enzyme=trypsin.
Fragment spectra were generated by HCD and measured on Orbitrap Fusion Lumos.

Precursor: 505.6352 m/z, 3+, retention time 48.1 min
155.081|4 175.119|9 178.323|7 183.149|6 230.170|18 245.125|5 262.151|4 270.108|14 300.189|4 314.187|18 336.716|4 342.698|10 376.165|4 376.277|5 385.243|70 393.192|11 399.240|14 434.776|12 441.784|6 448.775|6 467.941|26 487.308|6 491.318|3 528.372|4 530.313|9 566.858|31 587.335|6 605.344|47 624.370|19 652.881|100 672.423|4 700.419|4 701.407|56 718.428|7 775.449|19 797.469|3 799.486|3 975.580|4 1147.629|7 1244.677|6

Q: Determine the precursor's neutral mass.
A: The calculation (m/z − 1.00728) × 3 returns 1513.884 Da.

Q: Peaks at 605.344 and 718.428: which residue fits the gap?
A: Between the peaks lies a gap of 113.084, matching leucine or isoleucine (L/I), for which the residue mass is 113.084.

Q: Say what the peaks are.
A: 652.881 [y10^2], 701.407 [y11^2], 605.344 [y5], 566.858 [y8^2], 467.941 [y11^3], 624.370 [y9^2], 775.449 [y7], 230.170 [whole tag], 399.240 [b6^2], 270.108 [internal PGD], 393.192 [y3], 530.313 [internal GDK[+229.1629]], 175.119 [y1], 718.428 [y6], 587.335 [y5-18], 183.149 [a2], 245.125 [y2-17], 376.165 [y3-17], 528.372 [internal K[+229.1629]GL], 700.419 [y6-18], 155.081 [internal PG], 262.151 [y2], 797.469 [b6]

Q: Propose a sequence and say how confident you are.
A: LPGDK[+229.1629]GLVLMSR
Probability: 0.99